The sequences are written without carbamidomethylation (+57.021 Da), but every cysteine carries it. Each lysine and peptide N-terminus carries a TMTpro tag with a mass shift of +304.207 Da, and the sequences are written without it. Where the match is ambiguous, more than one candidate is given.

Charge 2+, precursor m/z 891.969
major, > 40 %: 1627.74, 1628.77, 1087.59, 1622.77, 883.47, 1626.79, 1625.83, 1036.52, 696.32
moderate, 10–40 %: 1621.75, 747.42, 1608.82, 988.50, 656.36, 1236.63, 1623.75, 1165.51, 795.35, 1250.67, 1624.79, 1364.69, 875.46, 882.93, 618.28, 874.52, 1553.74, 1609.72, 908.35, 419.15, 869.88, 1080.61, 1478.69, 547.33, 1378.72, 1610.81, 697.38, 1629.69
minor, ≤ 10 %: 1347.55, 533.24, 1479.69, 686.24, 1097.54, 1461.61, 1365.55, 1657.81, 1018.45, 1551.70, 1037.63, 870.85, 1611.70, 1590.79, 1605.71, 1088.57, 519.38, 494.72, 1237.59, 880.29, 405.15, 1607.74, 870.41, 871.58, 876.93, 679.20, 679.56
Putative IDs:
#1 NQAEQLVYQTER, probability 99%
PTMs: only the fixed ones
Molecular formula: C70[13C]7H124N20[15N]2O26
Theoretical neutral mass: 1781.9233 Da
Explained intensity: 47%
Bonds covered: 10 of 11
Protein match: Chaperone protein DnaK (dnaK, A0A291QK95)
Residues: 513-524
Taxon: Streptomyces formicae
Ions assigned: b7 (1087.59), y8 (1036.52), y5 (696.32), b4 (747.42), b11 (1608.82), b6 (988.50), y10 (1236.63), y9 (1165.51), y6 (795.35), b8 (1250.67), y11 (1364.69), b5 (875.46), parent-H2O++ (882.93), b3 (618.28), b11 isotope (1609.72), y7 (908.35), b1 (419.15), b2 (547.33), b9 (1378.72), y5 isotope (697.38), y11-NH3 (1347.55), y4 (533.24), b10-H2O (1461.61), y11 isotope (1365.55), y8-H2O (1018.45), y8 isotope (1037.63), b11-H2O (1590.79), b7 isotope (1088.57), a2 (519.38), y10 isotope (1237.59), y3 (405.15), y5-NH3 (679.20)

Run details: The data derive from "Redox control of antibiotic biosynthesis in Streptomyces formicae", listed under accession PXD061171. The sample was taken from Streptomyces formicae. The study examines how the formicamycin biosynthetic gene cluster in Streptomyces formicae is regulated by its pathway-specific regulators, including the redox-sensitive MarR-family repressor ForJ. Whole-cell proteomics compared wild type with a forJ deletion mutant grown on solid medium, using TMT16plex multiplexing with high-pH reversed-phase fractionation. Sample conditions: material: whole-cell biomass; medium: SFM agar; time: 5 days growth. Digest: trypsin. Mass spectrometer Orbitrap Eclipse, fragmentation CID. Expect fragment mass errors of up to 0.5 m/z.